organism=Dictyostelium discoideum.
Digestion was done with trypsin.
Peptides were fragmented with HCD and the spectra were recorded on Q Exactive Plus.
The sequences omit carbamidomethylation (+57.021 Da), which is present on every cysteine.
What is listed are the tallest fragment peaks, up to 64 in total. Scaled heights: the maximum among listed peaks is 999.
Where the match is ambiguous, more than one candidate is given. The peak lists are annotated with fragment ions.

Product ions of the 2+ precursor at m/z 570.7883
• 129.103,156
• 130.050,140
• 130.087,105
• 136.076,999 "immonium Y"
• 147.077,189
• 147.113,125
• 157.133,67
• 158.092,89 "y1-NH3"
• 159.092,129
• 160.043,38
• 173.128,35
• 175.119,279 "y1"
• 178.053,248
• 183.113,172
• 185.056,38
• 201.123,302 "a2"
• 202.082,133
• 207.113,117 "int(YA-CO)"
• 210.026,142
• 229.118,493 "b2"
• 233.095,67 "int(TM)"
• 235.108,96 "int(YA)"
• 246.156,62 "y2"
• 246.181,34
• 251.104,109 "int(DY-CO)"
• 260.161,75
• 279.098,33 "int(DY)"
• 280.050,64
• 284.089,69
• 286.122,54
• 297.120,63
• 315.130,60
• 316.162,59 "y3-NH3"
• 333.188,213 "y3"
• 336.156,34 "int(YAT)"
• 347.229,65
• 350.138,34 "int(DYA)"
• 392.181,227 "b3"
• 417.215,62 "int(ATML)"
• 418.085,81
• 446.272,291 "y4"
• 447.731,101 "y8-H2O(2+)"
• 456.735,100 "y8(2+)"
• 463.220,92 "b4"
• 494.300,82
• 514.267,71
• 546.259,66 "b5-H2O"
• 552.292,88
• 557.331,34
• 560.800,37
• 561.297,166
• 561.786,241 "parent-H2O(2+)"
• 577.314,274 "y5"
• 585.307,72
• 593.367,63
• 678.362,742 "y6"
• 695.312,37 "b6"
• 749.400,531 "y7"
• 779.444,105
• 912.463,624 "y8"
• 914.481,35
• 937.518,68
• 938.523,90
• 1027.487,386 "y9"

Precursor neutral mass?
First m/z − 1.00728, then × 2: 1139.562 Da.

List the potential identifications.
IDYATMLSAR
Confidence: 0.99
Looks chimeric with: SNGTWVFTVK [z=2] - 147.113 (y1) | 202.082 (b2) | 246.181 (y2) | 347.229 (y3) | 494.300 (y4) | 593.367 (y5) | 779.444 (y6) | 937.518 (y8)